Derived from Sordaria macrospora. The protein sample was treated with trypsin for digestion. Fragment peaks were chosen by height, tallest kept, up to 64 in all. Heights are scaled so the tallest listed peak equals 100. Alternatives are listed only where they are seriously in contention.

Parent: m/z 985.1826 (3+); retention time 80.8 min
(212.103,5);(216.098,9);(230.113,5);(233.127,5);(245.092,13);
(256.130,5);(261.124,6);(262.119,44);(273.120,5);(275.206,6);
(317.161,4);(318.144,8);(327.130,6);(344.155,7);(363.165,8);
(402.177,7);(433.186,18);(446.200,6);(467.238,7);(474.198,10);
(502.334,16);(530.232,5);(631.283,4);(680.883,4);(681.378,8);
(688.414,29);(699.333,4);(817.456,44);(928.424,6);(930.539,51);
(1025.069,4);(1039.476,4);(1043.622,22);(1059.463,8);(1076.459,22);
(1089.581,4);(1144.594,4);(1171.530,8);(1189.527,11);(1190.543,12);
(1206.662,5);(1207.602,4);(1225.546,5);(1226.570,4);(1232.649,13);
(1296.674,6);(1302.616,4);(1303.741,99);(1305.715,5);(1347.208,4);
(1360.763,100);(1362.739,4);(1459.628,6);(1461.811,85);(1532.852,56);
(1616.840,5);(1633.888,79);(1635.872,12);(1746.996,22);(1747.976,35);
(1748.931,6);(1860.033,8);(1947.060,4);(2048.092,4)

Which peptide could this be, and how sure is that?
FNTGAGTQETSIITATGPYIIEWNLKK
Certainty: 99%

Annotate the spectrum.
275.206: y2; 502.334: y4; 688.414: y5; 817.456: y6; 930.539: y7; 1043.622: y8; 1303.741: y10; 1360.763: y11; 680.883: y11^2; 1461.811: y12; 1532.852: y13; 1633.888: y14; 1746.996: y15; 262.119: b2; 363.165: b3; 245.092: b2-NH3; 402.177: b4-H2O; 474.198: b5-NH3; 530.232: b6-H2O; 631.283: b7-H2O; 1076.459: b11-H2O; 1190.543: b12-NH3; 1302.616: b13-H2O; 212.103: internal TQ-H2O; 216.098: internal NT; 230.113: internal TQ; 233.127: internal PY-CO; 256.130: internal TGP; 261.124: internal PY; 273.120: internal NTG; 318.144: internal GPY; 344.155: internal NTGA

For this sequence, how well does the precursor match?
theoretical_mz=985.1817; error=+0.9 ppm.